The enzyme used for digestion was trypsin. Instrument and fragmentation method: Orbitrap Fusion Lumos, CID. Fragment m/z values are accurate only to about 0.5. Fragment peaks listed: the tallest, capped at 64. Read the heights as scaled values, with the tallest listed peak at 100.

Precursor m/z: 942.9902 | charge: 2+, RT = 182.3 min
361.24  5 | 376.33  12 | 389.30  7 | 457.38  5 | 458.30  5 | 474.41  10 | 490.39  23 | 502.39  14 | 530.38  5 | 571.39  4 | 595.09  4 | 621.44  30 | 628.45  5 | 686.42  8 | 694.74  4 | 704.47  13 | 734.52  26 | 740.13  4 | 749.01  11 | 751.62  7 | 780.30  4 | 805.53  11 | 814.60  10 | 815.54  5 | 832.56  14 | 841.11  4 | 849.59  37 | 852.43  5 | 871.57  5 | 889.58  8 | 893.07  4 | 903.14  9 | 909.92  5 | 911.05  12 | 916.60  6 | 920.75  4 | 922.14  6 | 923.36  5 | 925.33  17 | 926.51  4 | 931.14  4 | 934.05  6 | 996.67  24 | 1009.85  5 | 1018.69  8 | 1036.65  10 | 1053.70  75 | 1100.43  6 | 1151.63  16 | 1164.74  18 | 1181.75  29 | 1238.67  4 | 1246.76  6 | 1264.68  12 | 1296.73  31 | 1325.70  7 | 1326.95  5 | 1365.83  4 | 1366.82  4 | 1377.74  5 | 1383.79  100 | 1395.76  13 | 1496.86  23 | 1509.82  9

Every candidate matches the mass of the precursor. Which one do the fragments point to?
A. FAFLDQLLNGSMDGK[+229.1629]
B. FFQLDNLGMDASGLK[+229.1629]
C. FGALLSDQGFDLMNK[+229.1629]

Result: C, FGALLSDQGFDLMNK[+229.1629].

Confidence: almost certain
Marked peaks: y10 1383.79, y7 1053.70, y5 849.59, y9 1296.73, y3 621.44, y8 1181.75, y4 734.52, y6 996.67, y11 1496.86, y2 490.39, y8-NH3 1164.74, b11 1151.63, b5 502.39, b8 832.56, b13 1395.76, b7 704.47, b12 1264.68, y1 376.33, y12(2+) 805.53, y11(2+) 749.01, b8-H2O 814.60, b10 1036.65, a5 474.41, b14 1509.82, b10-H2O 1018.69, b7-H2O 686.42, b9 889.58, b4 389.30, prec-H2O(2+) 934.05, b12-H2O 1246.76, b13-H2O 1377.74, b9-H2O 871.57, a4 361.24, y10-H2O 1365.83, b6-H2O 571.39, y13(2+) 841.11